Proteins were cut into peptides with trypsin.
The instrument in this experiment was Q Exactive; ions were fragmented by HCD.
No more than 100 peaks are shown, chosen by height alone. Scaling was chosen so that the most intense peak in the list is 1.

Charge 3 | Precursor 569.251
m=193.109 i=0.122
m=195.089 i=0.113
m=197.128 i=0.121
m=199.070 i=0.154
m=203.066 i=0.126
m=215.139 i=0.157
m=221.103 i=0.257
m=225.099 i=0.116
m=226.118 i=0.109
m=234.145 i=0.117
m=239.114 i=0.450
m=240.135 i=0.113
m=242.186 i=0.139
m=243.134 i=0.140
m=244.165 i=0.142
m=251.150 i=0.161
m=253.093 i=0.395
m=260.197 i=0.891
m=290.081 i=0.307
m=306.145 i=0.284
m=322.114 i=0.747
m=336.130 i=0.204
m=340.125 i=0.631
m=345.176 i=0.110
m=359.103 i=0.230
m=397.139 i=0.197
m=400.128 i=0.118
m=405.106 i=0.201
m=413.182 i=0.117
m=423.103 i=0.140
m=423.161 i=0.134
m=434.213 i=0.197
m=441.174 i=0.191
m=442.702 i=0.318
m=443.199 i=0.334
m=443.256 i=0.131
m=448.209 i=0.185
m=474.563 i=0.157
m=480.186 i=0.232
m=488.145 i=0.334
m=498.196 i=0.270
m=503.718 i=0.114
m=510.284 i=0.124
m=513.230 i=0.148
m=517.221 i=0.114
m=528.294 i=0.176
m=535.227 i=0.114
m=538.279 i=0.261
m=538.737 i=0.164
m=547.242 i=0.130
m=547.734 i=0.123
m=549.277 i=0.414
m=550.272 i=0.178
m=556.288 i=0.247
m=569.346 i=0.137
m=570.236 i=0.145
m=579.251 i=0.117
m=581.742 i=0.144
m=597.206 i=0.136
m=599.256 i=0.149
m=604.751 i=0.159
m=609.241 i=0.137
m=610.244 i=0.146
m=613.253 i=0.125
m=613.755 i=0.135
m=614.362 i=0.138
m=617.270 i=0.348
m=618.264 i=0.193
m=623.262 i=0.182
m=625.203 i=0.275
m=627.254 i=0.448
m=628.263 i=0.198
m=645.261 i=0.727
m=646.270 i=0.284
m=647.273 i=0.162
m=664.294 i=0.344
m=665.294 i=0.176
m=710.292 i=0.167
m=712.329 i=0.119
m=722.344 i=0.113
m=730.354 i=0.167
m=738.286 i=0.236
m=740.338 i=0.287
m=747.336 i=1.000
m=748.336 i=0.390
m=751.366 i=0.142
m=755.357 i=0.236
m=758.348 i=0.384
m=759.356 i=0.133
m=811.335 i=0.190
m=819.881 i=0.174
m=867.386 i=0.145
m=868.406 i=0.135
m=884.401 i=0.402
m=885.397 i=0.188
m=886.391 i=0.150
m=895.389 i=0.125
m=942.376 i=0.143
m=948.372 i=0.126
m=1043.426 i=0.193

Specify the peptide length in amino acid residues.
Residues: 14.

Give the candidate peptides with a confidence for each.
SN(deam)HTGFLHM(ox)DC(cam)EIK - 98%

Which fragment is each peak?
* 260.197 = y2
* 549.277 = y4
* 664.294 = y5
* 811.335 = y6
* 203.066 = b2
* 340.125 = b3
* 441.174 = b4
* 498.196 = b5
* 645.261 = b6
* 758.348 = b7
* 448.209 = b8 2+
* 242.186 = y2-H2O
* 747.336 = y6-CH4SO
* 322.114 = b3-H2O
* 423.161 = b4-H2O
* 480.186 = b5-H2O
* 627.254 = b6-H2O
* 740.338 = b7-H2O
* 617.270 = a6
* 730.354 = a7
* 306.145 = int(TGF)
* 400.128 = int(HM(ox)D)
* 405.106 = int(DC(cam)E)
* 423.103 = int(M(ox)DC(cam))
* 628.263 = b6-H2O isotope
* 646.270 = b6 isotope
* 647.273 = b6 2nd isotope
* 665.294 = y5 isotope
* 748.336 = y6-CH4SO isotope
* 759.356 = b7 isotope

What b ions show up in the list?
b2, b3, b4, b5, b6, b7 and b8.